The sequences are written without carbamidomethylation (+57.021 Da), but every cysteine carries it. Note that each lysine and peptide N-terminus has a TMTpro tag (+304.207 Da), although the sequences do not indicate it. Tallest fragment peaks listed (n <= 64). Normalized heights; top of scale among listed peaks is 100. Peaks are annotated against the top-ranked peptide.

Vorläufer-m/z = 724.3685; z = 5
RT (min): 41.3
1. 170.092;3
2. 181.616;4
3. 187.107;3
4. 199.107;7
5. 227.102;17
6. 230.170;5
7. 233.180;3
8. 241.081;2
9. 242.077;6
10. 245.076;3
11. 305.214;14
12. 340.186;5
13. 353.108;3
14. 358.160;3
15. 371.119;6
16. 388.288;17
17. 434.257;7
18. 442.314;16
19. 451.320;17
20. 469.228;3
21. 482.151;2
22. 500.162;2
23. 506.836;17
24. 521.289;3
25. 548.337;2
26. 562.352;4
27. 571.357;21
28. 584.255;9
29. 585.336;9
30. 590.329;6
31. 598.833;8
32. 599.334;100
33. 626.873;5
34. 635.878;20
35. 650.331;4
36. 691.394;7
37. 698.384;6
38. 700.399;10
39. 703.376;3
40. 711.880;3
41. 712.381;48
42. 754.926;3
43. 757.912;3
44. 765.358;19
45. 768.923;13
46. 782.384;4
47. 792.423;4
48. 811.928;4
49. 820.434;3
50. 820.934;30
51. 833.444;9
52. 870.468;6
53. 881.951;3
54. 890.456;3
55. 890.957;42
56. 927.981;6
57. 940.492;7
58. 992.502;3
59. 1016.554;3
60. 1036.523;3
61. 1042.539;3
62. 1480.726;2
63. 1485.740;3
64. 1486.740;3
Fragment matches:
m/z 599.334: b(5)++
m/z 712.381: b(7)++
m/z 890.957: b(10)++
m/z 820.934: y(9)-H3PO4++
m/z 571.357: y(4)++
m/z 635.878: y(5)++
m/z 765.358: b(4)
m/z 451.320: y(1)
m/z 227.102: int PE
m/z 506.836: y(3)++
m/z 442.314: y(2)++
m/z 305.214: intact tag
m/z 768.923: b(8)++
m/z 700.399: y(6)++
m/z 833.444: b(9)++
m/z 584.255: int PEIED
m/z 434.257: b(1)
m/z 940.492: b(11)++
m/z 691.394: y(6)-H2O++
m/z 199.107: int PE-CO
m/z 927.981: y(11)-H3PO4++
m/z 870.468: y(10)-H3PO4++
m/z 590.329: b(5)-H2O++
m/z 340.186: int PEI
m/z 626.873: y(5)-H2O++
m/z 650.331: b(3)
m/z 792.423: y(8)-H3PO4++
m/z 562.352: y(4)-H2O++
m/z 469.228: int PEIE
m/z 521.289: b(2)
m/z 757.912: y(7)++
m/z 820.434: int EEEK
m/z 881.951: b(10)-H2O++
m/z 992.502: y(12)-H3PO4++
m/z 245.076: int ED
m/z 703.376: b(7)-H2O++
m/z 358.160: int IED
m/z 548.337: int DK
Best match: ESEDKPEIEDVGS(+79.97)DEEEEKK (0.99)
Modifications: phosphorylation on S13
Calculated monoisotopic mass: 3616.8027 Da
Explained intensity: 81%
Bond coverage: 17 of 19
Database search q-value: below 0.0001
Taxon: Homo sapiens
Neutral mass: 3616.806 Da
Order not shown by the fragments: P6-E7, G12-S13

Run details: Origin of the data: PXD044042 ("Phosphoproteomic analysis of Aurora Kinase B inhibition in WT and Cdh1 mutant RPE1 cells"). Taxon: Homo sapiens. Conditions of this sample: strain: RPE1; material: cells; tmt mix: wild type and Cdh1 mutant, barasertib and untreated. The enzyme used for digestion was trypsin. Spectra from Orbitrap Eclipse, fragmentation method HCD.